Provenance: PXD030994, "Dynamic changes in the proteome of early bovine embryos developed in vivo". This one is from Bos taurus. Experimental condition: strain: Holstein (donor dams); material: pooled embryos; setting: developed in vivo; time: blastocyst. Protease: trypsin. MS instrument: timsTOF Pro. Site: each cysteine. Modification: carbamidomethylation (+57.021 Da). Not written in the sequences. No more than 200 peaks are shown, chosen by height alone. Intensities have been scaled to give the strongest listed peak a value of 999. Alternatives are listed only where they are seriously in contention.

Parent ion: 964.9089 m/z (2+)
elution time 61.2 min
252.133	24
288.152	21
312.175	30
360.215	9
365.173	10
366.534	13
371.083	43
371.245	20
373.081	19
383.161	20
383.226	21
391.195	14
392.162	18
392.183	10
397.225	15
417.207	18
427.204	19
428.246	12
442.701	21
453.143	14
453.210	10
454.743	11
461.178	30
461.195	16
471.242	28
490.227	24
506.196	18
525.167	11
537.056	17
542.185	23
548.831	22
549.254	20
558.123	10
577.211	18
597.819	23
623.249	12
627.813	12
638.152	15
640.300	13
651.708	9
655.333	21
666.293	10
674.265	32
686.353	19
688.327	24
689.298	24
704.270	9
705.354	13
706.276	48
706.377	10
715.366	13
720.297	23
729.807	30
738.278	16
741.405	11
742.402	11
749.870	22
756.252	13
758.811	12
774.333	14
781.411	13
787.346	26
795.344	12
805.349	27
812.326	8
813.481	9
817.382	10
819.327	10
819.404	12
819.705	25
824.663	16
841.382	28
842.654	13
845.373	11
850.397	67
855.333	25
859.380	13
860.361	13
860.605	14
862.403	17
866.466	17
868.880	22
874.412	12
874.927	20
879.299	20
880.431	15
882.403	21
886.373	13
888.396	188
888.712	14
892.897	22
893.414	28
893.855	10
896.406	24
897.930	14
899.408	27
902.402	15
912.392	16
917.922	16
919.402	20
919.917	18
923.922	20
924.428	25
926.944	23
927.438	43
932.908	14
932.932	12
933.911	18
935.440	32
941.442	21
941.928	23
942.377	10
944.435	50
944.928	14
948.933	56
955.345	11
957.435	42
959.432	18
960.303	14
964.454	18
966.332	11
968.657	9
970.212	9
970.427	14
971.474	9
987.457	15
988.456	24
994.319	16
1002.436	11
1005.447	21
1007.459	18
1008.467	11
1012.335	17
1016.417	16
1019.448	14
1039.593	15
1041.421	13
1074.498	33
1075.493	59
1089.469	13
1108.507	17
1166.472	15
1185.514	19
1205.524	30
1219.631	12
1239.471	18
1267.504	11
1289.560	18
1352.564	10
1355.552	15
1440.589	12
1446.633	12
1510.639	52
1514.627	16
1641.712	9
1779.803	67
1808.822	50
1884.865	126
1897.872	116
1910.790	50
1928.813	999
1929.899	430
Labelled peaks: 312.175 = y2 +HR, 427.204 = y3 +D, 674.265 = y5 +SC, 787.346 = y6 +L, 888.396 = y7 +T, 987.457 = y8 +V, 1074.498 = y9 +S, 1205.524 = y10 +M, 1352.564 = y11 +M[Oxidation], 720.297 = y12++ +S, 1510.639 = y13 +A, 805.349 = y14++ +V, 490.227 = b5, 855.333 = b8 +SM[Oxidation]M, 942.377 = b9 +S, 1041.421 = b10 +V, 970.427 = y8-NH3, 1446.633 = y13-CH4SO, 706.276 = b7-H2O, 932.908 = precursor-CH4SO++, 1928.813 = precursor
Possible identities:
#1 GFDVASM[Oxidation]MSVTLSCDHR: 90%
Mods: oxidation on M7
Molecular formula: C78H125N23O28S3
Precursor error: -10.1 ppm